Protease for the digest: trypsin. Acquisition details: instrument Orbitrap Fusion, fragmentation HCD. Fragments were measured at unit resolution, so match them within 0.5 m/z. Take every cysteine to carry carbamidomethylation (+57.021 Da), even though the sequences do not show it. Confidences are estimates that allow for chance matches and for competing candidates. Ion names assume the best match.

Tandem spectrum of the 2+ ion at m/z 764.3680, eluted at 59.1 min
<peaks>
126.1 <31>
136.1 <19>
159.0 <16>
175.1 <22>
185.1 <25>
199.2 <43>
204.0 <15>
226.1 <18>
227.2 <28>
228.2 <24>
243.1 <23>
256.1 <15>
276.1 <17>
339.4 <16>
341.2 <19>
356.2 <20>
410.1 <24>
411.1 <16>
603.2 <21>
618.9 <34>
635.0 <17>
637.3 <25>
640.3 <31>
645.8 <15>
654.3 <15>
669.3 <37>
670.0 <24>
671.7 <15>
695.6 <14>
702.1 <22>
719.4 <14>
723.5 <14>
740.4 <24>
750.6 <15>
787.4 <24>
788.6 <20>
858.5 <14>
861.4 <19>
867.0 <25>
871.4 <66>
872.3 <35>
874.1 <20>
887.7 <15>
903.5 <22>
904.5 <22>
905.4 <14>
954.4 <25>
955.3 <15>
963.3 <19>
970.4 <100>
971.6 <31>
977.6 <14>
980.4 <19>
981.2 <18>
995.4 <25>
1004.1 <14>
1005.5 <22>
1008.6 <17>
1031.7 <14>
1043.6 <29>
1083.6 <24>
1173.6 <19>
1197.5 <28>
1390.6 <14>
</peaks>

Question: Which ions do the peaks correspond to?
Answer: y2 +TR 276.1, y6 740.4, y7 +M 871.4, y8 +V 970.4, y9 +L 1083.6, y10 +N 1197.5, b2-H2O 185.1, b6-NH3 640.3, a8 861.4, y1 or a2 175.1, Imm-Y 136.1, y7 iso1 872.3, y8 iso1 971.6

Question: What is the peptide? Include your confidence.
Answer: AMQNLVMTYAETR
Confidence: near certain

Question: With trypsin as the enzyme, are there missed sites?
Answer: Zero.

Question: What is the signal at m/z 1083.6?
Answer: The peak at m/z 1083.6 is y9: the last 9 residues (LVMTYAETR), charge 1+.